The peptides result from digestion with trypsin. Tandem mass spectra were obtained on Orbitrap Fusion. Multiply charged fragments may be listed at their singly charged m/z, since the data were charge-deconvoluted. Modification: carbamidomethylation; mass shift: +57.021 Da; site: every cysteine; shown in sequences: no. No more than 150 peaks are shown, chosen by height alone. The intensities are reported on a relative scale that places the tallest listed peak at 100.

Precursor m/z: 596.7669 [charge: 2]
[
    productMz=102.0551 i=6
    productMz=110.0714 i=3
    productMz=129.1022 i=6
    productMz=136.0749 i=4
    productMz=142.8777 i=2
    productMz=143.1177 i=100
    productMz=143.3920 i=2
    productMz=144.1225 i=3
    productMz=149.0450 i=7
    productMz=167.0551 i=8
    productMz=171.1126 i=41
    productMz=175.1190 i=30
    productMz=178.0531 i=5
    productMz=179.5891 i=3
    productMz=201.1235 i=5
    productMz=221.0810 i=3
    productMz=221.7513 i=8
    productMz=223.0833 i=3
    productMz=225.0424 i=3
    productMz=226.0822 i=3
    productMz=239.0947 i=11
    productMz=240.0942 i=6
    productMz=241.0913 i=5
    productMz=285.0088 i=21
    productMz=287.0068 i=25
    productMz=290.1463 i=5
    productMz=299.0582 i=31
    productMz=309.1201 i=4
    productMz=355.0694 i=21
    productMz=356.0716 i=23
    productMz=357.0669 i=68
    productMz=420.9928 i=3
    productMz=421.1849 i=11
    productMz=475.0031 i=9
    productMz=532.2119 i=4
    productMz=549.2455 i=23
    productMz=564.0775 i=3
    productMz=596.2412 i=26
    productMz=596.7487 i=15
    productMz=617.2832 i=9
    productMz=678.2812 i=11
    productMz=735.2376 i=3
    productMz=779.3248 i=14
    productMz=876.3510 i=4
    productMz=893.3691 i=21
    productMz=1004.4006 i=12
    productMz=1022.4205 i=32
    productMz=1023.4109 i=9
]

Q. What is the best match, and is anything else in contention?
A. AVENTEQMDR (99%)

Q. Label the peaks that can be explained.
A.
143.12: a(2)
171.11: b(2)
1022.42: y(8)
175.12: y(1)
549.25: y(4)
893.37: y(7)
779.32: y(6)
1004.40: y(8)-18
678.28: y(5)
421.18: y(3)
102.06: imm E
290.15: y(2)
876.35: y(7)-17
532.21: y(4)-17
144.12: a(2) 13C

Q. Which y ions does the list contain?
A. y1, y2, y3, y4, y5, y6, y7 and y8.

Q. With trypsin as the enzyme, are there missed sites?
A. Missed sites: 0.

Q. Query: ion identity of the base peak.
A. The ion at m/z 143.1177 is a(2), corresponding to the first 2 residues (AV), charge 1+, minus CO.

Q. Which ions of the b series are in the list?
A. b2.